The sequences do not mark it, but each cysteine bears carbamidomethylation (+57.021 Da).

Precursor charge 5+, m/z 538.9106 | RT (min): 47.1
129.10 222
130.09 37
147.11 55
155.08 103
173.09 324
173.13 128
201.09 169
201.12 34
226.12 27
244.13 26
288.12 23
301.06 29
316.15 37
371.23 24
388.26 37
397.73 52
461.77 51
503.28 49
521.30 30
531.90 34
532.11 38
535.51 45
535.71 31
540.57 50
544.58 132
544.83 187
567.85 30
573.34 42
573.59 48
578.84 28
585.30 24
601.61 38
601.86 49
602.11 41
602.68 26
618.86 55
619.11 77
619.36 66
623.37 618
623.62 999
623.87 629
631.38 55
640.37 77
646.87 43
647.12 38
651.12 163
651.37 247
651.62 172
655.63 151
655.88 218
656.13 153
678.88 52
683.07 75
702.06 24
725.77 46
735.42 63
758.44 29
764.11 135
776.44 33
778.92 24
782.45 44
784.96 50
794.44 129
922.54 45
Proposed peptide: AESIDKKISRLDAELVKYKDQIK
Probability correct: 0.99
Mods: none
Monoisotopic mass: 2689.5014 Da
Intensity explained: 49%
Cleavages seen: 15 of 22
Order not fixed by the main ion series: A1-E2, S9-D12, A13-E14, L15-V16, Q21-I22
Annotation:
* 129.10 = y1-H2O
* 130.09 = y1-NH3
* 147.11 = y1
* 173.09 = a2
* 173.13 = internal SI-CO
* 201.09 = b2
* 201.12 = internal SI
* 244.13 = internal DK
* 288.12 = b3
* 316.15 = internal SID
* 371.23 = y3-NH3
* 388.26 = y3
* 397.73 = y6 2+
* 461.77 = y7 2+
* 503.28 = y4
* 535.51 = p-NH3 5+
* 535.71 = p-NH3 5+ isotope
* 567.85 = y9 2+
* 602.68 = y15 3+
* 623.37 = y10-H2O 2+
* 623.87 = y10-H2O 2+ isotope
* 631.38 = y5
* 640.37 = y16 3+
* 678.88 = b12 2+
* 683.07 = y17 3+
* 725.77 = y18 3+
* 764.11 = y19 3+
* 776.44 = y6-H2O
* 778.92 = b14 2+
* 794.44 = y6
* 922.54 = y7

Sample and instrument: The sample analysed here came from Homo sapiens. The digesting enzyme was trypsin. The fragments were produced by HCD.